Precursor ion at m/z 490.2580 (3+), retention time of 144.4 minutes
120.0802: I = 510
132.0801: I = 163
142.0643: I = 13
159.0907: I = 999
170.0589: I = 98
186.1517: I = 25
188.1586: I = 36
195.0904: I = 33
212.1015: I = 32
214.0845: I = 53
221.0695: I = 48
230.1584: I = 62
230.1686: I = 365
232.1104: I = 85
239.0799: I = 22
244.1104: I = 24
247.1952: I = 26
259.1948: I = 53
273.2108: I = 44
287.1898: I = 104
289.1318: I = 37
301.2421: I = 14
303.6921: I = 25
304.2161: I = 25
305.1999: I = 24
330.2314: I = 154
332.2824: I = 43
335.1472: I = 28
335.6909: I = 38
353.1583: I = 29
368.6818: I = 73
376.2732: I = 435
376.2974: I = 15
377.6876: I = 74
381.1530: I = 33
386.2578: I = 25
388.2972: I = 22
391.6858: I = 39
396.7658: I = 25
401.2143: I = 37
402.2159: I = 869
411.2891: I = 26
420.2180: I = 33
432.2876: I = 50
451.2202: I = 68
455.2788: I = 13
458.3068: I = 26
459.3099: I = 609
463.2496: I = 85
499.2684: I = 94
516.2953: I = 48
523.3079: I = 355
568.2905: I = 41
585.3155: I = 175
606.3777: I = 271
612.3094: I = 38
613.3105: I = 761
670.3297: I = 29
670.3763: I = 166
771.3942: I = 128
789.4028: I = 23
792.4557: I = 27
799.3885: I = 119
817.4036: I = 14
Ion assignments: 376.2732 -> y(1); 523.3079 -> y(2); 670.3763 -> y(3); 335.6909 -> y(3)^2; 287.1898 -> b(1); 402.2159 -> b(2); 499.2684 -> b(3); 613.3105 -> b(4); 799.3885 -> b(5); 459.3099 -> y(2)-64; 606.3777 -> y(3)-64; 303.6921 -> y(3)-64^2; 792.4557 -> y(4)-64; 420.2180 -> y(4)-17^2; 259.1948 -> a(1); 585.3155 -> a(4); 771.3942 -> a(5); 212.1015 -> internal-PN; 120.0802 -> immonium F; 159.0907 -> immonium W; 230.1686 -> whole tag
Candidate sequences:
#1 (+229.16)-GDPNWFM(+15.99)K(+229.16), almost certain
Mods: a TMT 6/10/11-plex tag on the N-terminus, oxidation on M7 and a TMT 6/10/11-plex tag on K8
Chemical formula: C62[13C]8H103N13[15N]2O17S
Monoisotopic mass: 1467.7586 Da
Bonds covered: 7 of 7
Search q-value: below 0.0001
Neutral mass: 1467.752 Da
Stretches of unproven order: none

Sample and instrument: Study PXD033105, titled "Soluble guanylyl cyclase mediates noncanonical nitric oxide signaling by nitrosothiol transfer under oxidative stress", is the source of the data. Organisms in this study: Mus musculus and Rattus norvegicus. The peptides result from digestion with trypsin. MS used: Q Exactive HF.